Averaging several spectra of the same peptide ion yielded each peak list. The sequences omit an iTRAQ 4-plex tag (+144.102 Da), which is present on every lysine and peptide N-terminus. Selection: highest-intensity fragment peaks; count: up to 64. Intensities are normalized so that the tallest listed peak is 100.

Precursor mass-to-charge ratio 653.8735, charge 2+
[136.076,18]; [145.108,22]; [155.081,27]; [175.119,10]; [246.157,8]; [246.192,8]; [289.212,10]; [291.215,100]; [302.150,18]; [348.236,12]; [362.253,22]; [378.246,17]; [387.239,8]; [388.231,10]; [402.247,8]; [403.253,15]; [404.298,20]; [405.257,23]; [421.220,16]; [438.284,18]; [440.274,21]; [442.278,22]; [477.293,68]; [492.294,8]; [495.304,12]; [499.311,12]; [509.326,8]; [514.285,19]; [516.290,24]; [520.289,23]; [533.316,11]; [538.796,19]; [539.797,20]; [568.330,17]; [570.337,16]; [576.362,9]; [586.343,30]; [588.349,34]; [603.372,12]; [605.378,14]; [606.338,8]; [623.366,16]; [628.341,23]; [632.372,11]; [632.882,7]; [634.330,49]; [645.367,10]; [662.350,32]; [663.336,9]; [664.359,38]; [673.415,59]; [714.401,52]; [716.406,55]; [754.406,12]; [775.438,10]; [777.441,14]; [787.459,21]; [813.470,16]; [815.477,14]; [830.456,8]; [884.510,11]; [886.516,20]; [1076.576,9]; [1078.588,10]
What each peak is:
* 145.108 = intact tag
* 291.215 = y(1)
* 421.220 = b(2)
* 477.293 = y(2)
* 492.294 = a(3)
* 520.289 = b(3)
* 576.362 = y(3)
* 606.338 = a(4)
* 634.330 = b(4)
* 673.415 = y(4)
* 787.459 = y(5)
* 830.456 = b(6)
Best candidate: FEVNPVWK
Conf.: 99%
Mods: only the fixed ones; Calculated mass: 1305.7325 Da; Explained intensity: 30%; Bond coverage: 6 of 7

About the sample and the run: This sample is of Plasmodium falciparum origin. The spectra were recorded with HCD fragmentation.